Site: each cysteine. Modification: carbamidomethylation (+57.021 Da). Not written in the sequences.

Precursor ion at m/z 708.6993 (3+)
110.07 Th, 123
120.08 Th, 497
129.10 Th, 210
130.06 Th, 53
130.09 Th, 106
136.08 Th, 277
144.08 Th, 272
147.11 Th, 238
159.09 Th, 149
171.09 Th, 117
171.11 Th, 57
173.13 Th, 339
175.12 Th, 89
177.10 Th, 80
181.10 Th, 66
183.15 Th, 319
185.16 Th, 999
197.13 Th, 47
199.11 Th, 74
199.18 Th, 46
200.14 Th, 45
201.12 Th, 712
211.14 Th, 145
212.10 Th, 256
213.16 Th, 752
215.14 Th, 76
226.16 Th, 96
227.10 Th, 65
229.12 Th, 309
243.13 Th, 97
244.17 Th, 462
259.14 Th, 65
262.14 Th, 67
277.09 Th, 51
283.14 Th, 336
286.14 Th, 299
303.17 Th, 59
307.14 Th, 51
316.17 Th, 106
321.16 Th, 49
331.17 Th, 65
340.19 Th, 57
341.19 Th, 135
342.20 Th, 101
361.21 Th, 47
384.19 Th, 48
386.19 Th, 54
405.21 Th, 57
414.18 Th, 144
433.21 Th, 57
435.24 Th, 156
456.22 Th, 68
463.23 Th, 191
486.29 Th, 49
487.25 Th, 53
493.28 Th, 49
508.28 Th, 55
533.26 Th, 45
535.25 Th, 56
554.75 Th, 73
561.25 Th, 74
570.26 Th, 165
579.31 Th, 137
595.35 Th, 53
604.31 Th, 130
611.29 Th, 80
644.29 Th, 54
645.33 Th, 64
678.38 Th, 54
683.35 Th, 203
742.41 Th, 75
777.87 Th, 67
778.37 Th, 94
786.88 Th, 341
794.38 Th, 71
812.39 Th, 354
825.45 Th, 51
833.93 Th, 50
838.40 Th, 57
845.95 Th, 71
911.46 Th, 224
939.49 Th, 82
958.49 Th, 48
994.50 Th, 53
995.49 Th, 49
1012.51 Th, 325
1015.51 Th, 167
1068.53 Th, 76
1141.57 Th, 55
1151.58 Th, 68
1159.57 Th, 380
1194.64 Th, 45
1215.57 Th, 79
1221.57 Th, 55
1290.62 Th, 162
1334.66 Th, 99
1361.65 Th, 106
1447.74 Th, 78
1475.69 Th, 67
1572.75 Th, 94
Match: VLEPLPNAMFTVELNN[+0.9840]GHK 98%
PTMs: deamidation on N16 | Share of listed intensity explained: 63% | Backbone bonds with an ion: 15 of 18 | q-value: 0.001 | Organism: Dehalobacter restrictus | Observed mass: 2123.076 Da | Residues the ladder does not order: V1-L2, P4-L5, G17-H18
Peak assignments: 185.16 a2, 213.16 b2, 201.12 internal TV, 120.08 immonium F, 1159.57 y10, 812.39 y7, 786.88 y14++, 173.13 internal TV-CO, 283.14 internal PNA, 1012.51 y9, 183.15 internal PL-CO, 229.12 internal VE, 212.10 internal PN, 147.11 y1, 911.46 y8, 129.10 y1-H2O, 683.35 y6, 570.26 y5, 1290.62 y11, 211.14 internal PL, 414.18 internal PNAM, 341.19 y3, 110.07 immonium H, 1361.65 y12, 130.09 y1-NH3, 342.20 b3, 243.13 internal LE, 778.37 y14-NH3++, 1572.75 y14, 215.14 internal LE-CO, 199.11 internal EP-CO, 561.25 internal PNAMF, 794.38 y7-H2O, 456.22 y4, 1475.69 y13, 777.87 y14-H2O++, 227.10 internal EP, 340.19 internal LEP, 1141.57 y10-H2O, 994.50 y9-H2O, 493.28 internal PLPNA, 995.49 y9-NH3

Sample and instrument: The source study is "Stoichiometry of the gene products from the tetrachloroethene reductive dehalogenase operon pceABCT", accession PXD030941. Sample organism: Dehalobacter restrictus. The sample was digested using trypsin. Instrument: Orbitrap Exploris 480; fragmentation: HCD.